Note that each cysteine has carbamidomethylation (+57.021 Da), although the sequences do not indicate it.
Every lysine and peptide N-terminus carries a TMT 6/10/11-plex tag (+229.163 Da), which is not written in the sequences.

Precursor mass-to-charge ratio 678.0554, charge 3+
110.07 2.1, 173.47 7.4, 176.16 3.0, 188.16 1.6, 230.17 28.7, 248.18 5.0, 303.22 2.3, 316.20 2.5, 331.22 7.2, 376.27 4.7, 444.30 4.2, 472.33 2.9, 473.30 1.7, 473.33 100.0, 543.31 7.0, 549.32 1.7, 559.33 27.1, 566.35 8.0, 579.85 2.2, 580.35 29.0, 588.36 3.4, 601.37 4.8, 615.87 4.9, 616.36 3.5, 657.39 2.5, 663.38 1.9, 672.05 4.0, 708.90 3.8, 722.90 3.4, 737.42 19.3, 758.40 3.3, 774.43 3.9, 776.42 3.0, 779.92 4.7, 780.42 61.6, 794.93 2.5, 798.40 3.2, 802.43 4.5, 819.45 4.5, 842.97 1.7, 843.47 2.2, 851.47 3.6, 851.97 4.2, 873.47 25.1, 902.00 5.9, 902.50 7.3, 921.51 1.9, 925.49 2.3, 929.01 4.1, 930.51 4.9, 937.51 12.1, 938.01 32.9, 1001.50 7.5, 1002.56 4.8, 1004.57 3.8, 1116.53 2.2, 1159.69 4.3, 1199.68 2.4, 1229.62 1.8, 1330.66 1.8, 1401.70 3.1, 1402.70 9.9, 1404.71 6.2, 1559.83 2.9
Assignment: TIDGWKPGMDPK
Confidence: 99%
Mods: only the fixed ones
Formula: C84[13C]12H153N18[15N]3O24S
Calculated mass: 2031.1432 Da
Error: +0.6 ppm
Explained intensity: 67%
Backbone bonds with an ion: 11 of 11
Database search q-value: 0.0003
Order not shown by the fragments: none
Fragment ions: 376.27 = y1, 473.33 = y2, 588.36 = y3, 776.42 = y5, 873.47 = y6, 615.87 = y7++, 708.90 = y8++, 737.42 = y9++, 794.93 = y10++, 851.47 = y11++, 331.22 = b1, 444.30 = b2, 559.33 = b3, 802.43 = b5, 1159.69 = b6, 580.35 = b6++, 657.39 = b8++, 722.90 = b9++, 1559.83 = b10, 780.42 = b10++, 758.40 = y5-H2O, 303.22 = a1, 774.43 = a5, 672.05 = precursor-H2O+++, 601.37 = int GWK, 230.17 = tag ion, 851.97 = y11++ isotope

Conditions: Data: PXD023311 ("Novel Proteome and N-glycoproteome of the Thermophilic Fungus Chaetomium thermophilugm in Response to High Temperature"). This one is from Thermochaetoides thermophila. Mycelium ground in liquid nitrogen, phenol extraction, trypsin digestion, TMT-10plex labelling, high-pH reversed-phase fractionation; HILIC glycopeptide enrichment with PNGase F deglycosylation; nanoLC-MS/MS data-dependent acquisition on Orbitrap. Sample details: strain: CGMCC 3.17990; material: mycelium; medium: CCM medium; time: 3 days growth; temperature: 30, 50 and 55 °C mixed in one TMT set; fraction: 11. The proteins underwent trypsin digestion. Acquisition: HCD on Q Exactive Plus.